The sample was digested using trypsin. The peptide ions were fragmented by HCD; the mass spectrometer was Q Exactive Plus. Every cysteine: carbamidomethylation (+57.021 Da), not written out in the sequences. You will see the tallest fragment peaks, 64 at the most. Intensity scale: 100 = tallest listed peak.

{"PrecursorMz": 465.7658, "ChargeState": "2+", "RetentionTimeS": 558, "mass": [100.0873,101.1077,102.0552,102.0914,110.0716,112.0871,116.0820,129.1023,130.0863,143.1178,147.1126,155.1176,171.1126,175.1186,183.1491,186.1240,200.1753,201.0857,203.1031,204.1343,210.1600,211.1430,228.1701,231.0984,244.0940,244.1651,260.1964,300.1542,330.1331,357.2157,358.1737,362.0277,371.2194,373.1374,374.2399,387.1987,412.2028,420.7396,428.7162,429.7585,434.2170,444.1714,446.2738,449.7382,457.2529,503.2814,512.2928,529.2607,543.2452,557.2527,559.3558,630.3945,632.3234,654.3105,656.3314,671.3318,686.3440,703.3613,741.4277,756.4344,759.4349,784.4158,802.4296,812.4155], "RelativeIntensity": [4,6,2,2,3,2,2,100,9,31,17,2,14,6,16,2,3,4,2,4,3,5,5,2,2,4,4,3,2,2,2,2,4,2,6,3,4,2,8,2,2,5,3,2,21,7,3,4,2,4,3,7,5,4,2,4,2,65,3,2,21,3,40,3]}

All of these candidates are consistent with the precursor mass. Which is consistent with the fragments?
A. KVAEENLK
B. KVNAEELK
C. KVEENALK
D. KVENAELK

Result: A, KVAEENLK.

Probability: 99%
Marked peaks:
m/z 147.1126: y1
m/z 260.1964: y2
m/z 374.2399: y3
m/z 503.2814: y4
m/z 632.3234: y5
m/z 703.3613: y6
m/z 802.4296: y7
m/z 228.1701: b2
m/z 671.3318: b6
m/z 784.4158: b7
m/z 129.1023: y1-H2O
m/z 130.0863: y1-NH3
m/z 357.2157: y3-NH3
m/z 210.1600: b2-H2O
m/z 211.1430: b2-NH3
m/z 654.3105: b6-NH3
m/z 101.1077: a1
m/z 200.1753: a2
m/z 457.2529: p-NH3^2+
m/z 143.1178: int. VA-CO
m/z 171.1126: int. VA
m/z 201.0857: int. AE
m/z 244.0940: int. EN
m/z 300.1542: int. VAE
m/z 373.1374: int. EEN
m/z 444.1714: int. AEEN
m/z 102.0552: imm(E)